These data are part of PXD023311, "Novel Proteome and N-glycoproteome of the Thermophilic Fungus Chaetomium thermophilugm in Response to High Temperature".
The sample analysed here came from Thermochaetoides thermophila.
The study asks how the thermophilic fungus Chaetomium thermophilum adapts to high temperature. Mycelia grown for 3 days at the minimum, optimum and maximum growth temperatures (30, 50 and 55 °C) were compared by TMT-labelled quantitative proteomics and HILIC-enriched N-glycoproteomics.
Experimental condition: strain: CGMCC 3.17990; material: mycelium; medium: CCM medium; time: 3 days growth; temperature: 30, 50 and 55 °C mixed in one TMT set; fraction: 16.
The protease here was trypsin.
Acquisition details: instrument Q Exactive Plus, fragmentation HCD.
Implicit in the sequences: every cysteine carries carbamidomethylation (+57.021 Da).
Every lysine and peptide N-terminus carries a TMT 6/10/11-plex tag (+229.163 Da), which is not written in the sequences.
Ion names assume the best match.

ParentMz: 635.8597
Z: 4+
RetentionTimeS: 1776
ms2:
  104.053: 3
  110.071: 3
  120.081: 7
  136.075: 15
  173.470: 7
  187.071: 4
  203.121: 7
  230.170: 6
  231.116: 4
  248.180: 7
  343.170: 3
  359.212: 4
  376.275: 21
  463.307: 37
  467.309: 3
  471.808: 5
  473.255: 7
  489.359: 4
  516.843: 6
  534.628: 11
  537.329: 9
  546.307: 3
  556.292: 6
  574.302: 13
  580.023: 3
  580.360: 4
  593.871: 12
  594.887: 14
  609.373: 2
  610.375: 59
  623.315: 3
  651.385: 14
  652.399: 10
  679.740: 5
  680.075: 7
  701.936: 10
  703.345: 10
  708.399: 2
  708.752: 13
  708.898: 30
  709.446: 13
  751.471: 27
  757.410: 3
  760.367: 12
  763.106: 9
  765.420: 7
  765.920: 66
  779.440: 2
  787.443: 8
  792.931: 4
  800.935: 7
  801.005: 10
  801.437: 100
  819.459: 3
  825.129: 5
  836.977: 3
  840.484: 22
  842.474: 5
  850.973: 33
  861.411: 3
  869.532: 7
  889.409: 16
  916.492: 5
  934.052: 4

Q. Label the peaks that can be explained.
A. 376.275 y1; 463.307 y2; 610.375 y3; 709.446 y4; 840.484 y5; 471.808 b4++; 537.329 b5++; 593.871 b6++; 651.385 b7++; 708.898 b8++; 765.920 b9++; 801.437 b10++; 850.973 b11++; 916.492 b12++; 757.410 b9-NH3++; 792.931 b10-NH3++; 203.121 internal VM-CO; 231.116 internal VM; 104.053 immonium M; 120.081 immonium F; 230.170 tag ion

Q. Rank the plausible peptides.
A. KVQQMIDDNAVMVFSK (99%)

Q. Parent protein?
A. Glutaredoxin domain-containing protein (CTHT_0068860, G0SH63, Chaetomium thermophilum), residues 7 to 22.

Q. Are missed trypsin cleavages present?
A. Total missed: 1 (after K1).

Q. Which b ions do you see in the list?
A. b4, b5, b6, b7, b8, b9, b10, b11 and b12.

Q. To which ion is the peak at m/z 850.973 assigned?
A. The ion b11++ gives the peak at m/z 850.973; it corresponds to the first 11 residues (KVQQMIDDNAV), charge 2+.